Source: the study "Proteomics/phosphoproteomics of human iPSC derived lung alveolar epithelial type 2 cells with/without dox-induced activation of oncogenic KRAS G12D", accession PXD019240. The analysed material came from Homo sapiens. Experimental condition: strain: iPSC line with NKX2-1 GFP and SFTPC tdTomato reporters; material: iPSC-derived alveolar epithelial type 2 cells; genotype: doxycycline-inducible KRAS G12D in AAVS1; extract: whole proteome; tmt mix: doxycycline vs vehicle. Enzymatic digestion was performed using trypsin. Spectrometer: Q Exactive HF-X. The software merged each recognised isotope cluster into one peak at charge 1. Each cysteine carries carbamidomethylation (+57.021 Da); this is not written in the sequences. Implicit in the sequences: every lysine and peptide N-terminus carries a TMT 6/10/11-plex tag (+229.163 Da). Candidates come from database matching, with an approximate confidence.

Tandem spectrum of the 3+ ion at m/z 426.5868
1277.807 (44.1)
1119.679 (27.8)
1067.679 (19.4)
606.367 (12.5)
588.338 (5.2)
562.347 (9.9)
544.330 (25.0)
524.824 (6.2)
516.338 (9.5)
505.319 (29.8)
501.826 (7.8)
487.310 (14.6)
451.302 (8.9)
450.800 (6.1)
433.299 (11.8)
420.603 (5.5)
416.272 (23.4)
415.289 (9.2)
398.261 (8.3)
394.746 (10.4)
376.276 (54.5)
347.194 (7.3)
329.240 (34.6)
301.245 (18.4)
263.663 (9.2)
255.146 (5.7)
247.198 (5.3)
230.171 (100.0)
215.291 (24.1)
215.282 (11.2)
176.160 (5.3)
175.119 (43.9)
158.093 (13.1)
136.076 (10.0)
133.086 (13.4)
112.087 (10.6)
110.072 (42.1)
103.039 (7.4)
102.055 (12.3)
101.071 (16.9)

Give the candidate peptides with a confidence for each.
VSQQTEK
Confidence: 99%

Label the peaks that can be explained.
376.276 = y1, 505.319 = y2, 606.367 = y3, 329.240 = b1, 416.272 = b2, 544.330 = b3, 487.310 = y2-18, 398.261 = b2-18, 301.245 = a1, 516.338 = a3, 101.071 = immonium Q, 102.055 = immonium E, 230.171 = intact tag

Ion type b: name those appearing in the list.
b1, b2 and b3.

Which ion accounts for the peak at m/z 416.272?
m/z 416.272 is labelled b2, which refers to the first 2 residues (VS), charge 1+.

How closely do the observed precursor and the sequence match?
The mass error is -0.5 ppm, as the calculated m/z is 426.5870.